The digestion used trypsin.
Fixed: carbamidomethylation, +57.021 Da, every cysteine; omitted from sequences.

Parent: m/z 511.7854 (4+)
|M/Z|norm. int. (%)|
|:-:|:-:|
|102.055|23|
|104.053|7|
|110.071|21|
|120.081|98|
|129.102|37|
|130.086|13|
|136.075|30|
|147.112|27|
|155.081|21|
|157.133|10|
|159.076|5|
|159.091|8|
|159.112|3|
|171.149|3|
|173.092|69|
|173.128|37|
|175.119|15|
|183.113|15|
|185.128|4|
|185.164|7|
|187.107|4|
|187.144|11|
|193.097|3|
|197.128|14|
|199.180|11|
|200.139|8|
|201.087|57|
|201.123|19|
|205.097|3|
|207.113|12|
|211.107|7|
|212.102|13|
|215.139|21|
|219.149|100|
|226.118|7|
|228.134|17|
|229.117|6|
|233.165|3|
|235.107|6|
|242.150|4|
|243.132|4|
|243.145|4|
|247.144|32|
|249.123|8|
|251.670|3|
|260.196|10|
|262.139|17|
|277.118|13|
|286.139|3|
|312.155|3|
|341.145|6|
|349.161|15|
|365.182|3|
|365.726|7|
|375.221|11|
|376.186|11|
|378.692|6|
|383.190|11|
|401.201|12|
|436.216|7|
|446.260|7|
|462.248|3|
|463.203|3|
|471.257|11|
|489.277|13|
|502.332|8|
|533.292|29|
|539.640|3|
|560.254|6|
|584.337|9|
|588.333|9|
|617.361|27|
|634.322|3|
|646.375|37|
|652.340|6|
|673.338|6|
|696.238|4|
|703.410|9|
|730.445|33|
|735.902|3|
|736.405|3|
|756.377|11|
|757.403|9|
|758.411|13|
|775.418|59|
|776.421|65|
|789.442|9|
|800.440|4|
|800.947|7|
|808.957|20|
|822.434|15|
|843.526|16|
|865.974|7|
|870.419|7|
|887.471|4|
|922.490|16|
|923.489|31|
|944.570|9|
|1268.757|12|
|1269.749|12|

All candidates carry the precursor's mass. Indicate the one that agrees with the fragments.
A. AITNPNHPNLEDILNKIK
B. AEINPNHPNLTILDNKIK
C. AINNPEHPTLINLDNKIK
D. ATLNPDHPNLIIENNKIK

AEINPNHPNLTILDNKIK (B). b and y ions matched in the spectrum: 6 for A, 15 for B, 10 for C and 5 for D.

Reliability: 99%
Marked peaks: 102.06 immonium E; 110.07 immonium H; 129.10 y1-H2O; 130.09 y1-NH3; 147.11 y1; 173.09 a2; 201.09 b2; 251.67 y4++; 260.20 y2; 349.16 internal PNH; 365.73 y6++; 462.25 internal HPNL; 463.20 internal NPNH; 471.26 internal LDNK; 502.33 y4; 539.64 y14+++; 560.25 internal PNHPN; 617.36 y5; 673.34 internal PNHPNL; 703.41 y12++; 730.45 y6; 800.44 y14-NH3++; 800.95 y14-NH3++ isotope; 808.96 y14++; 843.53 y7; 865.97 y15++; 944.57 y8; 1268.76 y11